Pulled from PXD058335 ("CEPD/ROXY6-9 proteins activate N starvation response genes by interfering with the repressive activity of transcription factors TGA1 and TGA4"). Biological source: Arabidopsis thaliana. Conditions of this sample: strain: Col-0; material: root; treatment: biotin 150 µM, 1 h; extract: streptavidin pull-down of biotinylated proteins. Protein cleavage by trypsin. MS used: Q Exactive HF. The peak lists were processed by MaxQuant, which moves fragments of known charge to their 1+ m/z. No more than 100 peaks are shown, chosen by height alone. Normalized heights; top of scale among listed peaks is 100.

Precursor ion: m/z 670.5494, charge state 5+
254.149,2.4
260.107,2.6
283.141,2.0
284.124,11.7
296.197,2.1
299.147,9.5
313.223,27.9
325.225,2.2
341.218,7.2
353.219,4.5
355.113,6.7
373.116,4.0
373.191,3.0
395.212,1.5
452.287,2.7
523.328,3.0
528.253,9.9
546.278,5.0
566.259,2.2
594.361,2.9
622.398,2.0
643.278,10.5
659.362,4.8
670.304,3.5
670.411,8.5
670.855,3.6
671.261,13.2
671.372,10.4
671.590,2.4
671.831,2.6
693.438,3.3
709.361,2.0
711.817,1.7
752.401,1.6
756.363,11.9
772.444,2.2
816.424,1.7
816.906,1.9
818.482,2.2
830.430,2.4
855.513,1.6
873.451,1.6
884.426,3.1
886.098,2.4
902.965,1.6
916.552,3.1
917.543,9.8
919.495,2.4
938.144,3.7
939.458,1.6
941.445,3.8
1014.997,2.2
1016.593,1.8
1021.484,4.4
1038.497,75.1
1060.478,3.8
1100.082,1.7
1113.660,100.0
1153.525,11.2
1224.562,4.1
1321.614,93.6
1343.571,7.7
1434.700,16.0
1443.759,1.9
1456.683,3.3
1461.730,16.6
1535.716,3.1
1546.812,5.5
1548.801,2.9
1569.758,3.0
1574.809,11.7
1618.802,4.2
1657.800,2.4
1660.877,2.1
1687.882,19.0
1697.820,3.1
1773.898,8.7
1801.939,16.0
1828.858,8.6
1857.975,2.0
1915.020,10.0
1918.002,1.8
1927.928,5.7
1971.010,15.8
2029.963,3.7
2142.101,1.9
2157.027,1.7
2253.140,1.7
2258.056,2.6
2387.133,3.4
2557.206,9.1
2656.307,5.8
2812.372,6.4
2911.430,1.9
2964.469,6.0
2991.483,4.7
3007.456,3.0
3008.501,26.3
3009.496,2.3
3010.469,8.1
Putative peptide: not identified